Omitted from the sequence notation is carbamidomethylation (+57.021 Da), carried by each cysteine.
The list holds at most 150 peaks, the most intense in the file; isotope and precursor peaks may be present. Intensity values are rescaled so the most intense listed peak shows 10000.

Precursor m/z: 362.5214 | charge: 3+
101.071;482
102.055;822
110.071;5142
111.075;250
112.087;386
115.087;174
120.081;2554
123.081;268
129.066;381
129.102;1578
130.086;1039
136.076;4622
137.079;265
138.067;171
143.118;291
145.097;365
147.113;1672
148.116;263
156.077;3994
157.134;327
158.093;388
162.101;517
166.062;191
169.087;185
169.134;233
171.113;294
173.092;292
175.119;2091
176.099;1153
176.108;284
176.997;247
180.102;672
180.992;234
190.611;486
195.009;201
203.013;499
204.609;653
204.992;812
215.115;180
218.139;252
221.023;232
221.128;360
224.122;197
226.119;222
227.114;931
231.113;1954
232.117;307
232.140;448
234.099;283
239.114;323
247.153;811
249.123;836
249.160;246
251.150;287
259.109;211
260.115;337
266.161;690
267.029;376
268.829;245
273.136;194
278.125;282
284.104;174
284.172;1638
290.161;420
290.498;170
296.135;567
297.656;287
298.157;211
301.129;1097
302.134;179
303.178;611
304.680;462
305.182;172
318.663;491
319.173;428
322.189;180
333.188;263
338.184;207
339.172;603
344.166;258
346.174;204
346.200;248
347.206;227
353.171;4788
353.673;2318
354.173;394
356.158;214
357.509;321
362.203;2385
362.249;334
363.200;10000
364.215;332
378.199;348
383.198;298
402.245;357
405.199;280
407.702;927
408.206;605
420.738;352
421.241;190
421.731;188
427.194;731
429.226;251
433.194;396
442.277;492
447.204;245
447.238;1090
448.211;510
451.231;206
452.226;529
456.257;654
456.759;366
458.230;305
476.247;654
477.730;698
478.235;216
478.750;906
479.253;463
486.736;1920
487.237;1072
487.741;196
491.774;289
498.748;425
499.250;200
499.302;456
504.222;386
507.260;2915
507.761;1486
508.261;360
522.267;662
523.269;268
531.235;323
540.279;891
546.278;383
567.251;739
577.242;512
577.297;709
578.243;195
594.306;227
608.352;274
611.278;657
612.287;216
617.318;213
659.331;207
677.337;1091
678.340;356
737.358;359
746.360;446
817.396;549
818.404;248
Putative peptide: IGTHHIAEAH
Match confidence: very high
Theoretical neutral mass: 1084.5414 Da
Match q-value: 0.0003
Protein match: Cytochrome d ubiquinol oxidase subunit II (cydB, A0ABY3H814)
Protein's organism: Streptomyces albidoflavus
Observed mass: 1084.542 Da
Residues whose order the peaks leave open: none
Explained peaks: 156.077 y1+, 227.114 y2+, 356.158 y3+, 427.194 y4+, 540.279 y5+, 677.337 y6+, 339.172 y6++, 407.702 y7++, 458.230 y8++, 486.736 y9++, 171.113 b2+, 546.278 b5+, 138.067 y1-H2O+, 522.267 y5-H2O+, 659.331 y6-H2O+, 477.730 y9-H2O++, 143.118 a2+, 278.125 int GTH-H2O, 296.135 int GTH, 322.189 int HIA, 433.194 int GTHH, 451.231 int HIAE, 102.055 imm(E), 110.071 imm(H), 111.075 imm(H) iso1, 408.206 y7++ iso1, 478.235 y9-H2O++ iso1, 487.237 y9++ iso1, 487.741 y9++ iso2, 523.269 y5-H2O+ iso1, 678.340 y6+ iso1

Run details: Digestion was done with trypsin. Peptides were fragmented with HCD and the spectra were recorded on Orbitrap Exploris 480.